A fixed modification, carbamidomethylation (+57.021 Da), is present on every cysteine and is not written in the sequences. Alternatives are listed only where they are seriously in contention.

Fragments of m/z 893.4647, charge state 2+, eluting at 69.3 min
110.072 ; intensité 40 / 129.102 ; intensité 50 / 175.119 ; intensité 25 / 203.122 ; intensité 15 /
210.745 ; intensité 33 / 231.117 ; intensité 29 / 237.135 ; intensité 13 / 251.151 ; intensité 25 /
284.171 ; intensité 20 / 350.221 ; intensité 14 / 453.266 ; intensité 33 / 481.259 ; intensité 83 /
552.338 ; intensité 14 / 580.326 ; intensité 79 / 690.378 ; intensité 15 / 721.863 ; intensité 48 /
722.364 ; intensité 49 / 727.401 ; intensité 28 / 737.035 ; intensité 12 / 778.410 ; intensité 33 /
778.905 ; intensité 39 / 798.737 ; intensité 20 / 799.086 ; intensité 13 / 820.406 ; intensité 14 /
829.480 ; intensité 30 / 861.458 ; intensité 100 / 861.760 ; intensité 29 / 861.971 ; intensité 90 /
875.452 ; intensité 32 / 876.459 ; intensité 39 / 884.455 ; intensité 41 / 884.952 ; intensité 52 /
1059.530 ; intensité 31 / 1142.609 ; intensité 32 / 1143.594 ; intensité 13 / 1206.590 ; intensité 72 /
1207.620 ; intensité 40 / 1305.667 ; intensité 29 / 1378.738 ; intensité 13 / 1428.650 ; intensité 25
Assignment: MVIHVFSLQQM[Oxidation]TAHK, 99%
Modifications: oxidation on M11
Elemental formula: C79H128N22O21S2
Monoisotopic mass: 1784.9066 Da
Mass error: +4.6 ppm
Bonds covered: 7 of 14
Residues whose order the peaks leave open: M1-V2, S7-A13
Labelled peaks: 110.072: immonium H, 129.102: y1-H2O, 203.122: a2, 231.117: b2, 237.135: int. HV, 251.151: int. IH, 284.171: y2, 350.221: int. VIH, 453.266: a4, 481.259: b4, 580.326: b5, 721.863: y12²⁺, 722.364: y12²⁺ 13C, 727.401: b6, 778.410: y13²⁺, 778.905: y13²⁺ 13C, 820.406: b14²⁺, 861.458: p-CH4SO²⁺, 884.455: p-H2O²⁺, 884.952: p-NH3²⁺, 1059.530: y9, 1206.590: y10, 1305.667: y11

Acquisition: The sample was obtained from Homo sapiens. Conditions of this sample: material: cultured breast cancer cells. Digestion: trypsin. Fragmentation | HCD.